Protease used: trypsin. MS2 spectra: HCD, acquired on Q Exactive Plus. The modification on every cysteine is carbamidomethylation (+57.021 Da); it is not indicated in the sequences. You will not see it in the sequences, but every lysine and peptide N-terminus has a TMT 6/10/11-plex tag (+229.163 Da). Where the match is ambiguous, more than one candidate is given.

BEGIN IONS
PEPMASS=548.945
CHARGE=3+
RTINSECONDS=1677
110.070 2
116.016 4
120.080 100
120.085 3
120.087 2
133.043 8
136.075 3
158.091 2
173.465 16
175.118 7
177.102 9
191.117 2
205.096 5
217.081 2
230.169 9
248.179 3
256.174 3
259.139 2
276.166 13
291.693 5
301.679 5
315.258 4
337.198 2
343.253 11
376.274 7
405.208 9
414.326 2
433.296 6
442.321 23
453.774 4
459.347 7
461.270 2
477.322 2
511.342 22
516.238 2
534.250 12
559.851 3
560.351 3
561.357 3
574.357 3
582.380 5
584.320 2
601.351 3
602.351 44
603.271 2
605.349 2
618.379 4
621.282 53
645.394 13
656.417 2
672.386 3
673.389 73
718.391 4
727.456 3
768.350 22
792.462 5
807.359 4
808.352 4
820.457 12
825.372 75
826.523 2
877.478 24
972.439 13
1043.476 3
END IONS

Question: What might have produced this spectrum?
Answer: IVCAFGFSEETR [very strong]

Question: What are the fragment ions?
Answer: [(120.080, "F immonium"), (133.043, "C(cam) immonium"), (158.091, "y1-NH3"), (175.118, "y1"), (177.102, "internal-FG-CO"), (205.096, "internal-FG"), (217.081, "internal-SE"), (230.169, "whole tag"), (259.139, "y2-NH3"), (276.166, "y2"), (315.258, "a1"), (343.253, "b1"), (405.208, "y3"), (414.326, "a2"), (442.321, "b2"), (516.238, "y4-H2O"), (534.250, "y4"), (574.357, "a3"), (602.351, "b3"), (603.271, "y5-H2O"), (621.282, "y5"), (645.394, "a4"), (673.389, "b4"), (768.350, "y6"), (792.462, "a5"), (807.359, "y7-H2O"), (808.352, "y7-NH3"), (820.457, "b5"), (825.372, "y7"), (877.478, "b6"), (972.439, "y8"), (1043.476, "y9")]

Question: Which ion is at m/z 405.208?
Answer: The annotation at m/z 405.208 is y3, which stands for the last 3 residues (ETR), charge 1+.

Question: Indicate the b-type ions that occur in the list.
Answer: b1, b2, b3, b4, b5 and b6.

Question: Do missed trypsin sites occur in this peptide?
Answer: None were missed.